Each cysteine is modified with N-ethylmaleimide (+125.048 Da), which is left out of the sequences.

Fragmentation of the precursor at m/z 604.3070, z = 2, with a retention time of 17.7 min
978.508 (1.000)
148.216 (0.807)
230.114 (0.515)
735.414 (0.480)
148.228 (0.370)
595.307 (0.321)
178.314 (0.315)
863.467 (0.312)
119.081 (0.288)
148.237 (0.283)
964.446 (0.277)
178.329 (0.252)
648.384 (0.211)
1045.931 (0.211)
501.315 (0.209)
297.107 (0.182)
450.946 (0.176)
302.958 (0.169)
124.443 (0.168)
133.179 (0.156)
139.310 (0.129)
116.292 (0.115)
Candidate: TQDQSFTRPK
How sure: 0.99
Alternatives: nothing close
Modified residues: none | Calculated mass: 1206.5993 Da | Bonds covered: 6 of 9 | Cleavage: one end was not made by the enzyme
Fragment assignments:
* 978.508 = y8
* 230.114 = b2
* 735.414 = y6
* 595.307 = p-H2O(2+)
* 863.467 = y7
* 964.446 = b8
* 648.384 = y5
* 501.315 = y4

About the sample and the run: The study's record names Yarrowia lipolytica and Rhodotorula toruloides. Recorded for this sample: strain: IFO0880; material: cells; method: label-free data-dependent acquisition, Orbitrap Fusion Lumos. Digestion of the proteins employed trypsin. Fragmentation by HCD.